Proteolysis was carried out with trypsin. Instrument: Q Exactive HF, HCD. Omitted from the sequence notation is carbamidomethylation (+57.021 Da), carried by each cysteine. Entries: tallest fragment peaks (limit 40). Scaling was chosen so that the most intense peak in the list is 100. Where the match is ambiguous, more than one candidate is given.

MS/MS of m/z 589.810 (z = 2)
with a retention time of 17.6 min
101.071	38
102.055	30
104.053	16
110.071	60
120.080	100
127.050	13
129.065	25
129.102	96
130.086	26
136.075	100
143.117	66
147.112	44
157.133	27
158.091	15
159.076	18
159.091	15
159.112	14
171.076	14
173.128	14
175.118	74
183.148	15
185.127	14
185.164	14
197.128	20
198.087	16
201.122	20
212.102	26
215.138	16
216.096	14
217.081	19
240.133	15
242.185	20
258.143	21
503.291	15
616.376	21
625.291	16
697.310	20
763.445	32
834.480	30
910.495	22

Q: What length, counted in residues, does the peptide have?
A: 11 amino acid residues.

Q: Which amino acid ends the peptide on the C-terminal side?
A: That is arginine (R).

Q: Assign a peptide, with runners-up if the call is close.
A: GASEAFINTLR
Match probability: 0.99

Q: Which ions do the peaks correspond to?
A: 175.12 is y1 +R, 503.29 is y4 +NTL, 616.38 is y5 +I, 763.45 is y6 +F, 834.48 is y7 +A, 129.07 is b2 +GA, 216.10 is b3 +S, 158.09 is y1-NH3, 198.09 is b3-H2O, 101.07 is a2, 102.06 is Imm-E, 120.08 is Imm-F

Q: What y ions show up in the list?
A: y1, y4, y5, y6 and y7.

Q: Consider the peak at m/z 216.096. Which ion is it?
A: m/z 216.096 is identified as b3, representing the first 3 residues (GAS), charge 1+.